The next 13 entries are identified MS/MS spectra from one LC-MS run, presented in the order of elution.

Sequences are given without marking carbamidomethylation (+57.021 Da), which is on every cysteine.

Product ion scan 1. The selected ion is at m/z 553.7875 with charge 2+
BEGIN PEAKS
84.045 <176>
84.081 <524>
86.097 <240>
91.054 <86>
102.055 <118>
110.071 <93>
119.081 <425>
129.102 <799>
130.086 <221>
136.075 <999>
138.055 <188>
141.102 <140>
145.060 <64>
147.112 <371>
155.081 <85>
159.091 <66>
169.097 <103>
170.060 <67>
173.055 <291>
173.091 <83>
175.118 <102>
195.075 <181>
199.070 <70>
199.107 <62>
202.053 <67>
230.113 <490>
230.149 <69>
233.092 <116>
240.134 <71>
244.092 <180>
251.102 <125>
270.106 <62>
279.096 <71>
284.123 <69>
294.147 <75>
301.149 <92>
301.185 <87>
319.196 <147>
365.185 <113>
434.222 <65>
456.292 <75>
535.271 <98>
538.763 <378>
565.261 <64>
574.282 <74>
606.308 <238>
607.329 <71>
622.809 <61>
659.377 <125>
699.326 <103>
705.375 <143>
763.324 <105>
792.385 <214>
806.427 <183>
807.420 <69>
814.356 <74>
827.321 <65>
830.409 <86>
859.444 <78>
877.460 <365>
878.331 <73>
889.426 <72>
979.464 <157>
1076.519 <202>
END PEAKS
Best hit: TQATVATDATK, 0.99
Chemical formula: C45H79N13O19 | Intensity explained: 40% | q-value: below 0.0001 | Taxon: Mytilus edulis
Peaks accounted for:
147.11,y1+
319.20,y3+
434.22,y4+
535.27,y5+
606.31,y6+
705.38,y7+
806.43,y8+
877.46,y9+
230.11,b2+
301.15,b3+
129.10,y1-H2O+
130.09,y1-NH3+
230.15,y2-H2O+
301.19,y3-H2O+
859.44,y9-H2O+
284.12,b3-NH3+
84.05,imm. Q-NH3
84.08,imm. K-NH3

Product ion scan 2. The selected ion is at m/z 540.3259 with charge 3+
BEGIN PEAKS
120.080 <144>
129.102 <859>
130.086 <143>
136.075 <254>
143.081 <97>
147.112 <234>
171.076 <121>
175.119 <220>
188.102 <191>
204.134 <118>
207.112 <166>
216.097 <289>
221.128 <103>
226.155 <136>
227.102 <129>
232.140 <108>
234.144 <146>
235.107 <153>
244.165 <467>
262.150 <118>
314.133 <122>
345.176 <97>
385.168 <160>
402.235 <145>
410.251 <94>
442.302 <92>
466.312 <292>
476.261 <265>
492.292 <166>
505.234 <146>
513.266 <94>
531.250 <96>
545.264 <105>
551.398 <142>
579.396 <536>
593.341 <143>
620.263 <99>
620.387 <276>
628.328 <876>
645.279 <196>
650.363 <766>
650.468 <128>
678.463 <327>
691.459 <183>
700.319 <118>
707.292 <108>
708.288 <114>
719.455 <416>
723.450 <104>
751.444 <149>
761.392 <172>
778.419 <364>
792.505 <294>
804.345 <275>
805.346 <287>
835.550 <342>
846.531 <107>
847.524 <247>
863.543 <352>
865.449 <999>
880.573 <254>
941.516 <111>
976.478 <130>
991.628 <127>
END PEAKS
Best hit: RPVLLVNAKPESAPK, 0.99
Chemical formula: C73H127N21O20 | Intensity explained: 39% | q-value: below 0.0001 | Taxon: Mytilus edulis
Peaks accounted for:
147.11,y1+
244.17,y2+
402.24,y4+
628.33,y6+
466.31,b4+
579.40,b5+
678.46,b6+
792.51,b7+
863.54,b8+
991.63,b9+
129.10,y1-H2O+
130.09,y1-NH3+
226.16,y2-H2O+
513.27,y5-H2O+
551.40,a5+
650.47,a6+
835.55,a8+
314.13,internal PES
385.17,internal PESA

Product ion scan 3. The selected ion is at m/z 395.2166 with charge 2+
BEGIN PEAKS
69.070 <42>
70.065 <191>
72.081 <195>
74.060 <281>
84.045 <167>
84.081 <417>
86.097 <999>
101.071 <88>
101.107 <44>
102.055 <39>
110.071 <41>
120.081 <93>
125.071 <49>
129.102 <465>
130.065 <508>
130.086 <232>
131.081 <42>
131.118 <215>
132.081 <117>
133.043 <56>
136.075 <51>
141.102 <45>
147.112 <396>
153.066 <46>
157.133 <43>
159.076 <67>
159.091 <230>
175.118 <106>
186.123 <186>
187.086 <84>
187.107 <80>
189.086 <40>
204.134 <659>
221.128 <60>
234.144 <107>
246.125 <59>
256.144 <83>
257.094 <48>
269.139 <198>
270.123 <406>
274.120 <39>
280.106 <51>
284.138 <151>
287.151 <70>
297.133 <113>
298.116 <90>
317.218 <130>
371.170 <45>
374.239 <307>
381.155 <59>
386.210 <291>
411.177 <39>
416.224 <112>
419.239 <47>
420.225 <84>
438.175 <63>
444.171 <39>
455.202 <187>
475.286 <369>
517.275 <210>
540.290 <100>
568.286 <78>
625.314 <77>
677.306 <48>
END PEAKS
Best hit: QWTGLGK, 0.99
Chemical formula: C36H56N10O10 | Intensity explained: 60% | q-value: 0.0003 | Taxon: Mytilus edulis
Peaks accounted for:
147.11,y1+
204.13,y2+
317.22,y3+
374.24,y4+
475.29,y5+
129.10,y1-H2O+
130.09,y1-NH3+
186.12,y2-H2O+
187.11,y2-NH3+
297.13,b2-H2O+
298.12,b2-NH3+
455.20,b4-H2O+
568.29,b5-H2O+
625.31,b6-H2O+
101.07,a1+
287.15,a2+
386.21,precursor-H2O++
131.08,internal TG-CO
159.08,internal TG
74.06,imm. T
84.05,imm. Q-NH3
84.08,imm. K-NH3
86.10,imm. L/I
101.11,imm. K
159.09,imm. W

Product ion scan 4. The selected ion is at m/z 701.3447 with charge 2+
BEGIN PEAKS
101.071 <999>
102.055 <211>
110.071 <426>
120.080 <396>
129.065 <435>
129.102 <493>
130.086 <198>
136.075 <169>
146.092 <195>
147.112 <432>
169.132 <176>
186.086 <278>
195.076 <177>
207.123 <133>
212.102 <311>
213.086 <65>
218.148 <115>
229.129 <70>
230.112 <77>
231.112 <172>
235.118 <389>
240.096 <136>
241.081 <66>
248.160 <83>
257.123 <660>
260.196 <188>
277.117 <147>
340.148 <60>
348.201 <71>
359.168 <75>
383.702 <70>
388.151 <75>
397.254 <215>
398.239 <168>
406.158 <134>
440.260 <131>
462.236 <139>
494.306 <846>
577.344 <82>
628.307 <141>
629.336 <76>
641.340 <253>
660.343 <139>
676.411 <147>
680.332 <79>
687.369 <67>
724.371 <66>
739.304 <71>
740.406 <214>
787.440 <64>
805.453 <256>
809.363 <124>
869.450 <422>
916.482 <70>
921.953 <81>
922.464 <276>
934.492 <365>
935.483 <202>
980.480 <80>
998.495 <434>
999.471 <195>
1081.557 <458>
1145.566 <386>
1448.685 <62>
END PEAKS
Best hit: AGQFEEVM[+15.9949]PHIK, 0.99
Chemical formula: C62H96N16O19S | Intensity explained: 73% | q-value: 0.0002
Peaks accounted for:
147.11,y1+
260.20,y2+
397.25,y3+
494.31,y4+
641.34,y5+
740.41,y6+
869.45,y7+
998.50,y8+
1145.57,y9+
129.07,b2+
257.12,b3+
129.10,y1-H2O+
130.09,y1-NH3+
577.34,y5-CH4SO+
676.41,y6-CH4SO+
805.45,y7-CH4SO+
934.49,y8-CH4SO+
980.48,y8-H2O+
1081.56,y9-CH4SO+
628.31,y10-H2O++
240.10,b3-NH3+
101.07,a2+
229.13,a3+
186.09,internal GQ
207.12,internal PH-CO
235.12,internal PH
277.12,internal FE
348.20,internal PHI
388.15,internal FEE-H2O
406.16,internal FEE
102.06,imm. E
110.07,imm. H
120.08,imm. F

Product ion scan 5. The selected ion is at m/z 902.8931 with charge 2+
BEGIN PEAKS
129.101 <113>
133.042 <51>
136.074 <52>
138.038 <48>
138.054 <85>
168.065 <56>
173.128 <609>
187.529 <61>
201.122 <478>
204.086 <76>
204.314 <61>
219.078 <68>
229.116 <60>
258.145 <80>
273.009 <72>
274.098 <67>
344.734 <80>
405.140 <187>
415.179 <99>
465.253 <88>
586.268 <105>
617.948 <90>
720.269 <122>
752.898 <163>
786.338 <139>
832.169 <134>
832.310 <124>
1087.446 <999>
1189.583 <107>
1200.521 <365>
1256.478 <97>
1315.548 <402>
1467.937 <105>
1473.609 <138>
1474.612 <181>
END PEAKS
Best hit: TVMSADIGEDAECHAAK, 0.90
Chemical formula: C72H117N21O29S2 | Intensity explained: 69% | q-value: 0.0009
Peaks accounted for:
586.27,y5+
786.34,y7+
1087.45,y10+
1200.52,y11+
1315.55,y12+
1473.61,y14+
201.12,b2+
129.10,y1-H2O+
173.13,a2+
219.08,internal MS
229.12,internal DI
405.14,internal MSAD
415.18,internal DIGE
133.04,imm. C(cam)
1474.61,y14+ 13C

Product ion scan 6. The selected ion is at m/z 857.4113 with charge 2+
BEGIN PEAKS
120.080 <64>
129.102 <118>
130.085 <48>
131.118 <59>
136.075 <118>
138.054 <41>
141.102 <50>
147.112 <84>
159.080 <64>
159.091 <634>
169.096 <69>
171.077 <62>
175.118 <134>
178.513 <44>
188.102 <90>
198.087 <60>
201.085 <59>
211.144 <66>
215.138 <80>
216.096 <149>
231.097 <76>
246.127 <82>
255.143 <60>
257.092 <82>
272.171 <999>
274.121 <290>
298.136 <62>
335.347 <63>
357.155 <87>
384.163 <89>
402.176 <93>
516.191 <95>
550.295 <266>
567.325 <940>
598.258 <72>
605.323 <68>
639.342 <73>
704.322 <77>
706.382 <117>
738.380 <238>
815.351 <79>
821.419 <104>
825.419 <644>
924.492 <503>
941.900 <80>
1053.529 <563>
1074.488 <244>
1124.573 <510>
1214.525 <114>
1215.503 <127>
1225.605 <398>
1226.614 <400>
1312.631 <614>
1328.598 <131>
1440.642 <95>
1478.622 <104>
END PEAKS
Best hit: NTWSTAEVSGNPPTPR, 0.99
Chemical formula: C73H112N22O26 | Intensity explained: 69% | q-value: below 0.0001 | Taxon: Mytilus edulis
Peaks accounted for:
175.12,y1+
272.17,y2+
567.33,y5+
738.38,y7+
825.42,y8+
924.49,y9+
1053.53,y10+
1124.57,y11+
1225.61,y12+
1312.63,y13+
216.10,b2+
402.18,b3+
255.14,y2-NH3+
550.30,y5-NH3+
198.09,b2-H2O+
384.16,b3-H2O+
188.10,a2+
201.09,internal AE
159.09,imm. W
1226.61,y12+ 13C

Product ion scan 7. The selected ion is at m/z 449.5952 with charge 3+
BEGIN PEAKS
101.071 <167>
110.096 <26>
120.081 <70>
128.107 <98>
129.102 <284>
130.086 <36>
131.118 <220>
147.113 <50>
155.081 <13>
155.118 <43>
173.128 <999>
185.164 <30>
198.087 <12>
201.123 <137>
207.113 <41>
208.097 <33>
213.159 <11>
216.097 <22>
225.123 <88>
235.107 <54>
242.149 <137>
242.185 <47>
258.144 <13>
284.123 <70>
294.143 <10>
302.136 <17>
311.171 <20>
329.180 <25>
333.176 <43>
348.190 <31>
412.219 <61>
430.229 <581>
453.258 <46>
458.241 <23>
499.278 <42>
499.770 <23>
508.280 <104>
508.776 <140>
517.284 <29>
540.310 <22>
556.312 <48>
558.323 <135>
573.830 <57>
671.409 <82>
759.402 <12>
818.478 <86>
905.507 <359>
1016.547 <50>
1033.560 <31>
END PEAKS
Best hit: TVLQSFLKPGEK, 0.99
Chemical formula: C62H103N15O18 | Intensity explained: 86% | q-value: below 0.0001 | Taxon: Mytilus edulis
Peaks accounted for:
147.11,y1+
333.18,y3+
430.23,y4+
558.32,y5+
671.41,y6+
818.48,y7+
905.51,y8+
453.26,y8++
1033.56,y9+
517.28,y9++
573.83,y10++
201.12,b2+
129.10,y1-H2O+
130.09,y1-NH3+
258.14,y2-H2O+
412.22,y4-H2O+
540.31,y5-H2O+
1016.55,y9-NH3+
508.28,y9-H2O++
508.78,y9-NH3++
173.13,a2+
155.08,internal PG
185.16,internal VL-CO
198.09,internal QS-H2O
207.11,internal SF-CO
213.16,internal VL
216.10,internal QS
235.11,internal SF
242.15,internal LQ
242.19,internal LK
284.12,internal PGE
311.17,internal LQS-H2O
329.18,internal LQS
348.19,internal SFL
101.07,imm. Q
120.08,imm. F

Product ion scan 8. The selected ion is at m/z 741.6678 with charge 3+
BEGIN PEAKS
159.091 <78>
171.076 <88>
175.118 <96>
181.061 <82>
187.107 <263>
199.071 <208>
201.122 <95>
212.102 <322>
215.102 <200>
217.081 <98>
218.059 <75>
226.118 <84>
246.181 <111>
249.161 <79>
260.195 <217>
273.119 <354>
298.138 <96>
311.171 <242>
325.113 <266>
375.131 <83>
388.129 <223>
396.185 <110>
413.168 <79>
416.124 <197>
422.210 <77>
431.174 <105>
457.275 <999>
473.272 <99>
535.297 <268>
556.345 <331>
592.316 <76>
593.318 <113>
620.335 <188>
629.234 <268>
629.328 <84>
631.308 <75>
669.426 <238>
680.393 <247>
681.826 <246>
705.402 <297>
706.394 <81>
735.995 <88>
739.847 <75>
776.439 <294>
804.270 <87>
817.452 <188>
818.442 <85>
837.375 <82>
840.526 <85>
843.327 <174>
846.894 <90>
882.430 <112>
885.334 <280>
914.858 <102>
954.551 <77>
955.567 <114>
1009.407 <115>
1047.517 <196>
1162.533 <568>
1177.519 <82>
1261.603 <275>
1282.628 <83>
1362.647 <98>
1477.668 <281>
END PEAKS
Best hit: QSGCVDVDTVDDDHSFSVIK, 0.90
Chemical formula: C92H143N25O37S | Intensity explained: 35% | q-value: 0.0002 | Taxon: Mytilus edulis
Peaks accounted for:
260.20,y2+
680.39,y6+
817.45,y7+
1047.52,y9+
1162.53,y10+
1261.60,y11+
631.31,y11++
1362.65,y12+
681.83,y12++
1477.67,y13+
273.12,b3+
837.38,y15-H2O++
199.07,b2-NH3+
416.12,b4-NH3+
629.23,b6-H2O+
843.33,b8-H2O+
736.00,precursor-NH3+++
375.13,internal CVD
431.17,internal DVDT

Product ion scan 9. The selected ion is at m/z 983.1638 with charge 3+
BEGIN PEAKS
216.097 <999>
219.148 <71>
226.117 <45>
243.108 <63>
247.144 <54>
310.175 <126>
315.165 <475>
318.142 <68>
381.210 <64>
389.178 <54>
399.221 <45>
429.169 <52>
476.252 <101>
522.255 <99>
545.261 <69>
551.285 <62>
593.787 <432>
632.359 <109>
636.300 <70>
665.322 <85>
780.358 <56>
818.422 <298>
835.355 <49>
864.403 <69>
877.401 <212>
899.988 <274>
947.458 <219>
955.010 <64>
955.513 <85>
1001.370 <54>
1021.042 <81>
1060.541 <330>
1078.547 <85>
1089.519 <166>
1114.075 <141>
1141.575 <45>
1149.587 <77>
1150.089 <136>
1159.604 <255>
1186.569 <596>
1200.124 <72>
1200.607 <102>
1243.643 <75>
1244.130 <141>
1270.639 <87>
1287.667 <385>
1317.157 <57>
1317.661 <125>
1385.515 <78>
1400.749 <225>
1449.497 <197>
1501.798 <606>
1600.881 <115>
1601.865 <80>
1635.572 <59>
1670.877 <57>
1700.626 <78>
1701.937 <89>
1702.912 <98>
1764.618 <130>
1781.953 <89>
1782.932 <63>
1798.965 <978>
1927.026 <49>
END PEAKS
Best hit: SQVFSTAADNQPTVTIQVLEGERPMTK, 0.99
Chemical formula: C126H207N35O44S | Intensity explained: 66% | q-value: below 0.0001 | Taxon: Mytilus edulis
Peaks accounted for:
476.25,y4+
632.36,y5+
818.42,y7+
947.46,y8+
1060.54,y9+
1159.60,y10+
1287.67,y11+
1400.75,y12+
1501.80,y13+
1600.88,y14+
1798.97,y16+
899.99,y16++
1927.03,y17+
1021.04,y18++
1078.55,y19++
1114.08,y20++
1149.59,y21++
1200.12,y22++
1317.16,y24++
216.10,b2+
315.17,b3+
522.26,y9-NH3++
1270.64,y11-NH3+
1781.95,y16-NH3+
955.01,y17-H2O++
955.51,y17-NH3++
219.15,internal VF-CO
226.12,internal QP
243.11,internal NQ
247.14,internal VF
399.22,internal PTVT
429.17,internal ADNQ
1150.09,y21++ 13C
1317.66,y24++ 13C
Another precursor seems to contribute: KPDDWDDEM[+15.9949]DGEWEPPQIDNPDYK (3+), giving y2+ 310.18, y5+ 636.30, y7+ 864.40, y9+ 1089.52, y10+ 1186.57, b12+ 1449.50, b14+ 1764.62

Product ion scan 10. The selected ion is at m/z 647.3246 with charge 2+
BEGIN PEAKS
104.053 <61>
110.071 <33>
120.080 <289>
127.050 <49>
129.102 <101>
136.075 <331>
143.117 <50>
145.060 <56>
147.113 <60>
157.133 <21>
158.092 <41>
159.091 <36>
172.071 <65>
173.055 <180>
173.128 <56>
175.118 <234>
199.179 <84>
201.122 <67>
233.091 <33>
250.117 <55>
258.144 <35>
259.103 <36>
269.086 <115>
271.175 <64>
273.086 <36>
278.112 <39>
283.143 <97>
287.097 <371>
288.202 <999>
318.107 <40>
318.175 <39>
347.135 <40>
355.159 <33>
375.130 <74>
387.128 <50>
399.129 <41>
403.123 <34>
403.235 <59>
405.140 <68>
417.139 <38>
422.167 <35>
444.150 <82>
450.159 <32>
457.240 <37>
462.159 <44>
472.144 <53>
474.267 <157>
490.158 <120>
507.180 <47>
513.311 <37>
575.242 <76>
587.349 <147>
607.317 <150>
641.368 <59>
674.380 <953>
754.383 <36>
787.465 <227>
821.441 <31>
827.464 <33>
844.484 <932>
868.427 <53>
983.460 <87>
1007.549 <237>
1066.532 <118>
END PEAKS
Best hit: DGNYGISIADLR, 0.99
Chemical formula: C55H88N16O20 | Intensity explained: 71% | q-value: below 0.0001 | Taxon: Mytilus edulis
Peaks accounted for:
175.12,y1+
288.20,y2+
474.27,y4+
587.35,y5+
674.38,y6+
787.47,y7+
844.48,y8+
1007.55,y9+
173.06,b2+
287.10,b3+
450.16,b4+
507.18,b5+
158.09,y1-NH3+
271.18,y2-NH3+
457.24,y4-NH3+
827.46,y8-NH3+
269.09,b3-H2O+
490.16,b5-NH3+
145.06,a2+
259.10,a3+
422.17,a4+
172.07,internal GN
173.13,internal IS-CO
201.12,internal IS
250.12,internal NY-CO
258.14,internal GIS
278.11,internal NY
136.08,imm. Y

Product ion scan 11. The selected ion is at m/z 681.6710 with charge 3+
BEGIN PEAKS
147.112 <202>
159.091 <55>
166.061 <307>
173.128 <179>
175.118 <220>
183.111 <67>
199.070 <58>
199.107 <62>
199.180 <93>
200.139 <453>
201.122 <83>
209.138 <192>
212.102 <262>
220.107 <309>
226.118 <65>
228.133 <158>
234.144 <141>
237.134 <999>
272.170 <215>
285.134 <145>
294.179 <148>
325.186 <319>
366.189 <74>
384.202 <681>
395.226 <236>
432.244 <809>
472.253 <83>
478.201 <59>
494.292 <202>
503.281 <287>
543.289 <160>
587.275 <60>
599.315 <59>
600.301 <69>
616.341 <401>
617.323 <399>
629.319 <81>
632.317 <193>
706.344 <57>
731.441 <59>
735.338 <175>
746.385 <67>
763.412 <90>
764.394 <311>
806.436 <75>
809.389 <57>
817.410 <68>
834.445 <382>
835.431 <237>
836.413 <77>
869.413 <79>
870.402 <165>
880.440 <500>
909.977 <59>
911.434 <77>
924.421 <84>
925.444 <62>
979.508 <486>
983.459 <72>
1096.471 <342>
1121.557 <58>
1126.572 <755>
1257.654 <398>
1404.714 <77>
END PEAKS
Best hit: KYPNIFAIGDCFNAPTSK, 0.99
Chemical formula: C93H139N23O27S | Intensity explained: 31% | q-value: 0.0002 | Taxon: Mytilus edulis
Peaks accounted for:
147.11,y1+
234.14,y2+
432.24,y4+
503.28,y5+
617.32,y6+
764.39,y7+
924.42,y8+
1096.47,y10+
616.34,b5+
763.41,b6+
834.45,b7+
600.30,y6-NH3+
599.32,b5-NH3+
746.39,b6-NH3+
325.19,internal PNI
472.25,internal PNIF
543.29,internal PNIFA

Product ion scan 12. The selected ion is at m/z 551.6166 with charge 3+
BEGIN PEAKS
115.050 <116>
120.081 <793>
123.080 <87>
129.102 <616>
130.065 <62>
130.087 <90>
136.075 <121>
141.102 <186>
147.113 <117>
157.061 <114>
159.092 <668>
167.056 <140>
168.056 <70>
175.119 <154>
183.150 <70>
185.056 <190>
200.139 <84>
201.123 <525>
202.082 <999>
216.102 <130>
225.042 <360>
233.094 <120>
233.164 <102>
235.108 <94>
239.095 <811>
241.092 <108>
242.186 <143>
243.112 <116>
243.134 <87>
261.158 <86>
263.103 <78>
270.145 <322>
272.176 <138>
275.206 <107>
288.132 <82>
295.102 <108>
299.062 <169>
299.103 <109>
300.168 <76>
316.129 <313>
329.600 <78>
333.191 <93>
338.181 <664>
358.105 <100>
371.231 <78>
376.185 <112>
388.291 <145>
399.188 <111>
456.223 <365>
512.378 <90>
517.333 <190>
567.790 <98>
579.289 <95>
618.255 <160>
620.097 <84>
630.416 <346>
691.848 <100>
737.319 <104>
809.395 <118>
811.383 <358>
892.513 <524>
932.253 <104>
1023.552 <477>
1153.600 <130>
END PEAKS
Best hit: SNIWEMDFLELKK, 0.99
Chemical formula: C76H117N17O22S | Intensity explained: 41% | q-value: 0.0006 | Taxon: Mytilus edulis
Peaks accounted for:
147.11,y1+
275.21,y2+
388.29,y3+
517.33,y4+
630.42,y5+
892.51,y7+
1023.55,y8+
202.08,b2+
129.10,y1-H2O+
130.09,y1-NH3+
567.79,y9-H2O++
185.06,b2-NH3+
371.23,internal ELK
376.19,internal DFL
120.08,imm. F
159.09,imm. W

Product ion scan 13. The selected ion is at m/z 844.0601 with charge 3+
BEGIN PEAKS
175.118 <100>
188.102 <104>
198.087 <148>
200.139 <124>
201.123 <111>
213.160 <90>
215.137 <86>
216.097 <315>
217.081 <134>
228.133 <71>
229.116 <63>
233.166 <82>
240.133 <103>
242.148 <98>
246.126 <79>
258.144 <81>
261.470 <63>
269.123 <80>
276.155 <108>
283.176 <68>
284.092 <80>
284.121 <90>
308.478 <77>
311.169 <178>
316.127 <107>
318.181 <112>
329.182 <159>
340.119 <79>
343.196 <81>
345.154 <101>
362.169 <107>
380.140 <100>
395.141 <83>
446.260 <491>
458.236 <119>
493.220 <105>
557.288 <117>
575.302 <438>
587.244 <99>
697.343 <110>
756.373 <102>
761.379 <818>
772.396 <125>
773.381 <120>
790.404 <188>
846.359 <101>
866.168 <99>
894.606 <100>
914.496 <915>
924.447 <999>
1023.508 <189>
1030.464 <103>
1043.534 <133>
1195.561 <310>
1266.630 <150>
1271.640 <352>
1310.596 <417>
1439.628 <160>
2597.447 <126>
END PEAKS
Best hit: NTIFTNVAETEDGDVYWEGLEK, 0.99
Chemical formula: C112H164N26O41 | Intensity explained: 55% | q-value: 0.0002 | Taxon: Mytilus edulis
Peaks accounted for:
276.16,y2+
446.26,y4+
575.30,y5+
761.38,y6+
924.45,y7+
1023.51,y8+
1195.56,y10+
1310.60,y11+
1439.63,y12+
216.10,b2+
329.18,b3+
790.40,b7+
258.14,y2-H2O+
557.29,y5-H2O+
198.09,b2-H2O+
311.17,b3-H2O+
458.24,b4-H2O+
772.40,b7-H2O+
773.38,b7-NH3+
188.10,a2+
215.14,internal TI
316.13,internal WE

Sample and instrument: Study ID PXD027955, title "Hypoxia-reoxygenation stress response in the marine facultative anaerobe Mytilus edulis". In terms of species, the sample is from Mytilus edulis. Recorded for this sample: material: digestive gland mitochondria; extract: phosphoprotein enrichment; treatment: hypoxia-reoxygenation (10 min anoxia, 15 min reoxygenation). The digest was prepared with trypsin. Data acquired on Q Exactive.